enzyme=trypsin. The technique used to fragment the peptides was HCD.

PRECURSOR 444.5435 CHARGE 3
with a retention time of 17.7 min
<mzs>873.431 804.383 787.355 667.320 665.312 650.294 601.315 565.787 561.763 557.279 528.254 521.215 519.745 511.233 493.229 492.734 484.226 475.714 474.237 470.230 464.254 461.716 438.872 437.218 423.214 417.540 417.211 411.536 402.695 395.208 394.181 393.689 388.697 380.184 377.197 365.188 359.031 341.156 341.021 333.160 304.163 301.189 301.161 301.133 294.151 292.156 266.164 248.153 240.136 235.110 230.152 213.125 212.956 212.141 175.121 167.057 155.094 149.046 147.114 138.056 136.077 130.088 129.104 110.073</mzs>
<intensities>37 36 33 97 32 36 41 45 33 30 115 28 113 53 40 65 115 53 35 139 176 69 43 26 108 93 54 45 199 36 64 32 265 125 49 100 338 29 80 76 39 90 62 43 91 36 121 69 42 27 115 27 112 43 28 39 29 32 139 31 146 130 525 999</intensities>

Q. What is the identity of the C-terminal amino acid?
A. Lysine (K).

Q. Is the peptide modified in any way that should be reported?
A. Yes, modified as follows: oxidation on M10.

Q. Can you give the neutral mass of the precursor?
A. With 1.00728 as the proton mass, (m/z − 1.00728) × 3 = 1330.609 Da.

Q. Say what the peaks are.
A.
y1: 147.114
y2: 294.151
y3: 365.188
y4: 528.254
y5: 665.312
y5++: 333.160
b2: 266.164
b3: 395.208
b6: 667.320
b7: 804.383
b7++: 402.695
b8++: 484.226
b9++: 519.745
y1-H2O: 129.104
y1-NH3: 130.088
y2-CH4SO: 230.152
y3-CH4SO: 301.189
y4-CH4SO: 464.254
y5-CH4SO: 601.315
y5-CH4SO++: 301.161
y8-CH4SO: 873.431
b2-H2O: 248.153
b3-H2O: 377.197
b6-NH3: 650.294
b7-NH3: 787.355
b7-H2O++: 393.689
b7-NH3++: 394.181
b8-NH3++: 475.714
b9-NH3++: 511.233
precursor-CH4SO+++: 423.214
precursor-NH3+++: 438.872
internal-YA: 235.110
internal-HY: 301.133
imm H: 110.073
imm Y: 136.077

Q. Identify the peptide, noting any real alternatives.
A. HKETGNHYAM[Oxidation]K, probability 99%

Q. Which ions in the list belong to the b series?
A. b2, b3, b6, b7, b8 and b9.

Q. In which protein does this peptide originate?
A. cAMP-dependent protein kinase catalytic subunit alpha (PRKACA, P17612, Homo sapiens), residues 63 to 73.

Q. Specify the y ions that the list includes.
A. y1, y2, y3, y4 and y5.

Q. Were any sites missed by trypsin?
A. The enzyme failed to cut after K2, giving a count of 1.